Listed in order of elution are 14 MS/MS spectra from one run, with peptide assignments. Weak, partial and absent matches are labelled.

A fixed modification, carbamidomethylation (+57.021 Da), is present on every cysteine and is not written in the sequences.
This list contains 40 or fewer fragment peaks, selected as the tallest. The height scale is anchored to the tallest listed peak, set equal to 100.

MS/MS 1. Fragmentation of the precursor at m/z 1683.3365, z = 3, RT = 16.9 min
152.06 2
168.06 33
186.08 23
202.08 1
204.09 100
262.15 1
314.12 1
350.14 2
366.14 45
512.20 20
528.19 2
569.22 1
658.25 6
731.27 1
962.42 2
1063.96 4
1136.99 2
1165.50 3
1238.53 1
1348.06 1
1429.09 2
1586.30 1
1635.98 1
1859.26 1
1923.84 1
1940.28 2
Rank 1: unknown

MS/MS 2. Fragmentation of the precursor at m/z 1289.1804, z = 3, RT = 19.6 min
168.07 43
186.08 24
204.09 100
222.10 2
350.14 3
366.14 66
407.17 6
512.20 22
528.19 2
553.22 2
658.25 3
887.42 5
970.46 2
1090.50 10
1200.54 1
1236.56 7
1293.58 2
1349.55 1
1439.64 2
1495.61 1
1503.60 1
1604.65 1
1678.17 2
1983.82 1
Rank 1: none found

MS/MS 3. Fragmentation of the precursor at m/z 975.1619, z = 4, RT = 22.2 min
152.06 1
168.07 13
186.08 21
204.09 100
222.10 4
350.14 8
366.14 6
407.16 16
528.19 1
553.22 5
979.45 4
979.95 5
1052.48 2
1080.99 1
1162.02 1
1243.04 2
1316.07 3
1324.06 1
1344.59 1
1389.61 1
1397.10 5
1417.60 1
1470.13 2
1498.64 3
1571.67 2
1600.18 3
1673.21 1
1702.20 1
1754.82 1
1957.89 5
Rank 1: none found

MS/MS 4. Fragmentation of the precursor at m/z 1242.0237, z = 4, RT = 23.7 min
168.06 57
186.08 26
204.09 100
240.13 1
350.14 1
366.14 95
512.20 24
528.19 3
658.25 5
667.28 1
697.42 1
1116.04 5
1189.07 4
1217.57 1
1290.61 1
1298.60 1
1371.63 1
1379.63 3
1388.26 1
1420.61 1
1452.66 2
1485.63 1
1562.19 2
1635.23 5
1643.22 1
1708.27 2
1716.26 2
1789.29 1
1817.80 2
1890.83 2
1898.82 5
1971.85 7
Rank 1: unassigned

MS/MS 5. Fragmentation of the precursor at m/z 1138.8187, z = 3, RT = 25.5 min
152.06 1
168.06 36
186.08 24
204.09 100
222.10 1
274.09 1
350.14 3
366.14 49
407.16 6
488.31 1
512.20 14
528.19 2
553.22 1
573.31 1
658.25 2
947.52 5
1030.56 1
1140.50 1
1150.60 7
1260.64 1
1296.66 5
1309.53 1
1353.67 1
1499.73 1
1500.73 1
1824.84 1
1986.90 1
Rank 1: NMTLLVEK, glycosylated (about 2467 Da of glycan, composition uncertain)
Match probability: 0.90
Also possible: none
Annotated peaks:
- HexNAc oxonium, 204.09
- HexHexNAc oxonium, 366.14
- HexNAc-2H2O oxonium, 168.06
- HexNAc-H2O oxonium, 186.08
- HexHexNAcFuc oxonium, 512.20
- Y1, 1150.60
- Y1+Fuc, 1296.66
- Y0, 947.52
- Hex2HexNAc oxonium, 528.19
- Y2, 1353.67
- Y2+Fuc M+1, 1500.73
- Y2+Fuc, 1499.73
- b(5), 573.31
- y(4), 488.31

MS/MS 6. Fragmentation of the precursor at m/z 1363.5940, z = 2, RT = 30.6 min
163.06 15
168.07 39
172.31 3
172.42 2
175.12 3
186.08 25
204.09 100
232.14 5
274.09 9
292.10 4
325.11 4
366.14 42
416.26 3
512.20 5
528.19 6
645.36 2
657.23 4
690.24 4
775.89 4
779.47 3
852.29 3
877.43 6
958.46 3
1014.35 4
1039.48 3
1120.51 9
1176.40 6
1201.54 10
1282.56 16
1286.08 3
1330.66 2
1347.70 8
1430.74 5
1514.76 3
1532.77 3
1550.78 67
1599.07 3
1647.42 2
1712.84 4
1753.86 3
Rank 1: ALGFENATQALGR plus an N-glycan near 1378 Da; its composition is open
Match probability: 0.90
Also possible: none
Annotated peaks:
- HexNAc oxonium, 204.09
- Y1, 1550.78
- HexHexNAc oxonium, 366.14
- HexNAc-2H2O oxonium, 168.07
- HexNAc-H2O oxonium, 186.08
- Y5(2+), 1120.51
- Y0, 1347.70
- Hex2HexNAc oxonium, 528.19
- Y2(2+), 877.43
- y(2), 232.14
- Y1(2+), 775.89
- Y3(2+), 958.46
- Y2, 1753.86
- Y4(2+), 1039.48
- y(1), 175.12
- y(4), 416.26
- y(6), 645.36

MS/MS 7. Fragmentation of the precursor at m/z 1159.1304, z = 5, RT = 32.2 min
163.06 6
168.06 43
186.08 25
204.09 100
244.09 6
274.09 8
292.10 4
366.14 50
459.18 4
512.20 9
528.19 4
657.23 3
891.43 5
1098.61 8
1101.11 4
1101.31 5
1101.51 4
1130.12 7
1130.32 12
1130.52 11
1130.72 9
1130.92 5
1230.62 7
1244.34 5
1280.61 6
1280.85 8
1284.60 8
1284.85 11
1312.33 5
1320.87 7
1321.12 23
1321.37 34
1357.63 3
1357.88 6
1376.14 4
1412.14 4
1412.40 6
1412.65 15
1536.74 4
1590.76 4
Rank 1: no confident match

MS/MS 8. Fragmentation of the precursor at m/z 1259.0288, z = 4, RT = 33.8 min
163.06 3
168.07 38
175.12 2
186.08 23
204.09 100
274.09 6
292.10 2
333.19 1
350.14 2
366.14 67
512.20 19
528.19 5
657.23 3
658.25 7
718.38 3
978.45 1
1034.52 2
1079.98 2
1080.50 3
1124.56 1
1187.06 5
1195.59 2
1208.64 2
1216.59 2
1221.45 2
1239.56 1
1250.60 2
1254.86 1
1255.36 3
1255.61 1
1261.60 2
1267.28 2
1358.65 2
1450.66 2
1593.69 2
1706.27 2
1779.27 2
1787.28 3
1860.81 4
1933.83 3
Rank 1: ITPNNNGTYACFVSNLATGR with an N-glycan of about 2862 Da, composition not settled, taking the precursor as the M+1 isotope peak
Match probability: 0.90
Also possible: none
Annotated peaks:
- HexNAc oxonium, 204.09
- HexHexNAc oxonium, 366.14
- HexNAc-2H2O oxonium, 168.07
- HexNAc-H2O oxonium, 186.08
- HexHexNAcFuc oxonium, 512.20
- NeuAc-H2O oxonium, 274.09
- Y1(2+), 1187.06
- Hex2HexNAc oxonium, 528.19
- HexHexNAcNeuAc oxonium, 657.23
- y(7), 718.38
- NeuAc oxonium, 292.10
- Y4(2+), 1450.66
- y(11), 1195.59
- y(12), 1358.65
- y(1), 175.12
- y(3), 333.19
- y(18)(2+), 978.45
- y(10), 1124.56

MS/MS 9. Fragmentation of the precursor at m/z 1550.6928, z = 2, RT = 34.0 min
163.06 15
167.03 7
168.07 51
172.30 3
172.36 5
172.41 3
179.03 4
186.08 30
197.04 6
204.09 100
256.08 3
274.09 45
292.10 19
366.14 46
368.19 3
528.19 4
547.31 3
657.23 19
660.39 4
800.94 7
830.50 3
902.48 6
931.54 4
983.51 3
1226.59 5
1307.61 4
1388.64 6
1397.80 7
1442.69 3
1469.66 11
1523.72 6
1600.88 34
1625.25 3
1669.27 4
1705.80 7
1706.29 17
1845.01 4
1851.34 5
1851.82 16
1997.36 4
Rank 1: VPGNVTAVLGETLK plus an N-glycan near 1703 Da; its composition is open
Match probability: 0.90
Also possible: none
Annotated peaks:
- HexNAc oxonium, 204.09
- HexNAc-2H2O oxonium, 168.07
- HexHexNAc oxonium, 366.14
- Y1, 1600.88
- HexNAc-H2O oxonium, 186.08
- Y0, 1397.80
- Y1(2+), 800.94
- Y2(2+), 902.48
- Hex2HexNAc oxonium, 528.19
- y(6), 660.39
- y(9), 931.54
- b(4), 368.19
- y(5), 547.31
- Y3(2+), 983.51
- y(8), 830.50

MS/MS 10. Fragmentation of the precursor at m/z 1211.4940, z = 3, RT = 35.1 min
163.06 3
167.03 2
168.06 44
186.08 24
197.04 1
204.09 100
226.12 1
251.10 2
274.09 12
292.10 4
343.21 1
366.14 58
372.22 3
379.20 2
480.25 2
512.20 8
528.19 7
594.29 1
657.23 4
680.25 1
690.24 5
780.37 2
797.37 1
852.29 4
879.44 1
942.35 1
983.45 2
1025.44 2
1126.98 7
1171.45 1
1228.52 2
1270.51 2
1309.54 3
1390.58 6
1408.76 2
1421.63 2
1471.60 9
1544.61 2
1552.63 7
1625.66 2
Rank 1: DYGSQEDFTQVWNTTMK carrying about 1582 Da of N-glycan of unsettled composition, taking the precursor as the M+1 isotope peak
Match probability: 0.90
Also possible: none
Annotated peaks:
- HexNAc oxonium, 204.09
- HexHexNAc oxonium, 366.14
- HexNAc-2H2O oxonium, 168.06
- HexNAc-H2O oxonium, 186.08
- Y5(2+), 1471.60
- Y1(2+), 1126.98
- b(13)-H2O, 1552.63
- Hex2HexNAc oxonium, 528.19
- Y4(2+), 1390.58
- Y3(2+), 1309.54
- Y2(2+), 1228.52
- a(2), 251.10
- y(6), 780.37
- b(11), 1270.51
- y(4), 480.25
- y(3), 379.20
- Y0(2+), 1025.44
- b(6), 680.25
- y(5), 594.29
- b(10), 1171.45
- y(7), 879.44
- b(8), 942.35

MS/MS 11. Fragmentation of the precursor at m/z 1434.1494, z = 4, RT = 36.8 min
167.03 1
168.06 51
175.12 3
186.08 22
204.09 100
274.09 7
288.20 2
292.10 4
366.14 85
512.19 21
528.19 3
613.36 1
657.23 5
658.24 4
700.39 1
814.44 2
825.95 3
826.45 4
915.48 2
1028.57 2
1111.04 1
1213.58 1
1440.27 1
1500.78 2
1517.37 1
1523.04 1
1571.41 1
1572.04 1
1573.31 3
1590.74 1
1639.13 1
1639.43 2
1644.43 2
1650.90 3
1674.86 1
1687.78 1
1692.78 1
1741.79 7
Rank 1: RSNYTPITNVPPEVTVLTNSPVELR plus an N-glycan near 2936 Da; its composition is open, taking the precursor as the M+1 isotope peak
Match probability: 0.90
Also possible: none
Annotated peaks:
- HexNAc oxonium, 204.09
- HexHexNAc oxonium, 366.14
- HexNAc-2H2O oxonium, 168.06
- HexNAc-H2O oxonium, 186.08
- HexHexNAcFuc oxonium, 512.19
- NeuAc-H2O oxonium, 274.09
- HexHexNAcNeuAc oxonium, 657.23
- y(15)(2+) M+1, 826.45
- NeuAc oxonium, 292.10
- y(15)(2+), 825.95
- Y1+Fuc(2+), 1573.31
- y(15), 1650.90
- Hex2HexNAc oxonium, 528.19
- y(1), 175.12
- y(9), 1028.57
- y(2), 288.20
- y(8), 915.48
- y(7), 814.44
- y(6), 700.39
- Y2+Fuc(2+), 1674.86
- y(5), 613.36

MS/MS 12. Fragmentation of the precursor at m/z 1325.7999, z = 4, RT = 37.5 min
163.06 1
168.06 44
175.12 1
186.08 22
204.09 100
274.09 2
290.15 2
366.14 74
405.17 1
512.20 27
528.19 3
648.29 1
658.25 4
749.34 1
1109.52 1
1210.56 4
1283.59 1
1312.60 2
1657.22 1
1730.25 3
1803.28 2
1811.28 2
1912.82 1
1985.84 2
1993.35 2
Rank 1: SLGSGGSVSQLFSNFTGSVDDR plus an N-glycan near 3082 Da; its composition is open, taking the precursor as the M+1 isotope peak
Match probability: 0.90
Also possible: none
Annotated peaks:
- HexNAc oxonium, 204.09
- HexHexNAc oxonium, 366.14
- HexNAc-2H2O oxonium, 168.06
- HexHexNAcFuc oxonium, 512.20
- HexNAc-H2O oxonium, 186.08
- Y1(2+), 1210.56
- Hex2HexNAc oxonium, 528.19
- y(2), 290.15
- NeuAc-H2O oxonium, 274.09
- Y1+Fuc(2+), 1283.59
- y(6), 648.29
- y(1), 175.12
- y(3), 405.17
- y(7), 749.34

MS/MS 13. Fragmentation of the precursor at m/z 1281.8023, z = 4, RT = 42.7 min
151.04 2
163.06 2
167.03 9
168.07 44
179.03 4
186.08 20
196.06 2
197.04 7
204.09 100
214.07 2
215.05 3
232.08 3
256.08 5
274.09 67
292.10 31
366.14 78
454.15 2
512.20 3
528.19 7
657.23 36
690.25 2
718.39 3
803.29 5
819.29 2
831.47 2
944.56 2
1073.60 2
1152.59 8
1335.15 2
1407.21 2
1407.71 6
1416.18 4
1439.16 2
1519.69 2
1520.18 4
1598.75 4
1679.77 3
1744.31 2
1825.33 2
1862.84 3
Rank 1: VLSNNSDANLELINTWVAK with an N-glycan of about 3023 Da, composition not settled
Match probability: 0.90
Also possible: none
Annotated peaks:
- HexNAc oxonium, 204.09
- HexHexNAc oxonium, 366.14
- NeuAc-H2O oxonium, 274.09
- HexNAc-2H2O oxonium, 168.07
- HexHexNAcNeuAc oxonium, 657.23
- NeuAc oxonium, 292.10
- HexNAc-H2O oxonium, 186.08
- Y1(2+), 1152.59
- Hex2HexNAc oxonium, 528.19
- Y4(2+), 1416.18
- y(6), 718.39
- y(7), 831.47
- y(8), 944.56
- y(9), 1073.60
- Y3(2+), 1335.15

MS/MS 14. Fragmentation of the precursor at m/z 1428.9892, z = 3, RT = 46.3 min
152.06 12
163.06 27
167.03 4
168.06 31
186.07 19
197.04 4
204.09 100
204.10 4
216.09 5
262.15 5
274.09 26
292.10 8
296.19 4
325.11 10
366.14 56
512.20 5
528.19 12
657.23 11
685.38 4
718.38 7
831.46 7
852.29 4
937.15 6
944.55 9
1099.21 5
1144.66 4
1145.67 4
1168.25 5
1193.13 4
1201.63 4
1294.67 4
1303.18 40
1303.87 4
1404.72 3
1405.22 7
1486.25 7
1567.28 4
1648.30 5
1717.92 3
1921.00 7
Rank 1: LSLLEEPGNGTFTVILNQLTSR, glycosylated (about 1882 Da of glycan, composition uncertain), taking the precursor as the M+1 isotope peak
Match probability: 0.90
Also possible: none
Annotated peaks:
- HexNAc oxonium, 204.09
- HexHexNAc oxonium, 366.14
- Y1(2+), 1303.18
- HexNAc-2H2O oxonium, 168.06
- NeuAc-H2O oxonium, 274.09
- HexNAc-H2O oxonium, 186.07
- Hex2HexNAc oxonium, 528.19
- HexHexNAcNeuAc oxonium, 657.23
- y(8), 944.55
- NeuAc oxonium, 292.10
- y(7), 831.46
- y(6), 718.38
- Y2(2+) M+1, 1405.22
- y(2), 262.15
- HexHexNAcFuc oxonium, 512.20
- y(10) M+1, 1145.67
- y(10), 1144.66
- b(6), 685.38
- b(3)-H2O, 296.19
- Y0(2+), 1201.63
- Y2(2+), 1404.72
- y(16), 1717.92

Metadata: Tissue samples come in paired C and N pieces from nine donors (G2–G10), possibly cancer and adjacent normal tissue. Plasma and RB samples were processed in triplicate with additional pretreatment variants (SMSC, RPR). Proteolytic enzyme: trypsin. The fragmentation method was HCD.